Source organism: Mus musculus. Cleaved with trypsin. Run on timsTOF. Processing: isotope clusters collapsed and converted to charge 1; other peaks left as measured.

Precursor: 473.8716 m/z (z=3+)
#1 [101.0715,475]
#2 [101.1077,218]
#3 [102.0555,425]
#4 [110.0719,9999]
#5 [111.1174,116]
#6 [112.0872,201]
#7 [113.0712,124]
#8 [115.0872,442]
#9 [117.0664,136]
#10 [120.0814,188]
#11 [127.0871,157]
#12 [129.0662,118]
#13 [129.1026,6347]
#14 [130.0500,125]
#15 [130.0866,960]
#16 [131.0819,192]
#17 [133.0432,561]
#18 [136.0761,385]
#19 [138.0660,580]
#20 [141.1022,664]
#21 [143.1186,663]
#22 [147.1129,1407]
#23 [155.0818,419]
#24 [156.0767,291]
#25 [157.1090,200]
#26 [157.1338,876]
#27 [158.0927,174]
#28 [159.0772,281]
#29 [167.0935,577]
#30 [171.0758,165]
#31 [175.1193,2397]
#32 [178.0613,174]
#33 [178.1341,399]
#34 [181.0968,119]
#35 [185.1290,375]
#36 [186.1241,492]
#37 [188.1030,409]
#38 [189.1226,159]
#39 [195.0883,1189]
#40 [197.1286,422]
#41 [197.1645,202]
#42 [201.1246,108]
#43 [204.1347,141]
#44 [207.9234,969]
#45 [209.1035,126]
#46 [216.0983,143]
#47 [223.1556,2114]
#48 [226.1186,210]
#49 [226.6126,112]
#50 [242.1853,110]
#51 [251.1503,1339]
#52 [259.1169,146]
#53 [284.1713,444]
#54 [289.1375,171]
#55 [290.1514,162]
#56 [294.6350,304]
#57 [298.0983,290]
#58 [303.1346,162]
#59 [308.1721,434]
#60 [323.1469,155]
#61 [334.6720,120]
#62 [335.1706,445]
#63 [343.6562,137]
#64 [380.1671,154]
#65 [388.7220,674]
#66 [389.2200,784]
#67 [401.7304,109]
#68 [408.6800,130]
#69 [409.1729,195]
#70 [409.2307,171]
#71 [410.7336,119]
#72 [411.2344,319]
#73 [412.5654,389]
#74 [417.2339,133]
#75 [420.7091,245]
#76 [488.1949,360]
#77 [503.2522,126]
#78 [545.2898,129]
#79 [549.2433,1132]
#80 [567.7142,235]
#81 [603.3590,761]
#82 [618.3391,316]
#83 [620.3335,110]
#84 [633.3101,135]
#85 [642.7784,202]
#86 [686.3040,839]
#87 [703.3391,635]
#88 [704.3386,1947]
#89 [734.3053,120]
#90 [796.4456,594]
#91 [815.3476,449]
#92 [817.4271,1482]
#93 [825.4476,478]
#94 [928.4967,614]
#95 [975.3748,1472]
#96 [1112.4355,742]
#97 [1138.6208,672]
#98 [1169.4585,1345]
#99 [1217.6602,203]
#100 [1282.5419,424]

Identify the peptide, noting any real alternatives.
HLGHC(cam)EHC(cam)VDR
Estimated confidence: 0.99

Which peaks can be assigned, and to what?
110.0719 is immonium H, 175.1193 is y(1), 223.1556 is a(2), 975.3748 is y(7), 1169.4585 is y(9), 251.1503 is b(2), 195.0883 is internal-GH, 549.2433 is y(4), 686.3040 is y(5), 1112.4355 is y(8), 167.0935 is internal-GH-CO, 133.0432 is immonium C(cam), 815.3476 is y(6), 308.1721 is b(3), 102.0555 is immonium E, 1282.5419 is y(10), 488.1949 is y(7)++, 298.0983 is internal-HC(cam), 112.0872 is immonium R-NH3, 157.1090 is y(1)-H2O, 158.0927 is y(1)-NH3, 303.1346 is b(5)++, 343.6562 is y(5)++, 734.3053 is b(6)

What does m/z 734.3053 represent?
m/z: 734.3053 | Ion: b(6) | Description: the first 6 residues (HLGHCE), charge 1+

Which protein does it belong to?
CD164 sialomucin-like 2 protein (Cd164l2, Q9D6W7), residues 56 to 66.

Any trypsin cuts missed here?
No missed sites.

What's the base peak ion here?
Ion immonium H is the peak at m/z 110.0719: the immonium ion of histidine.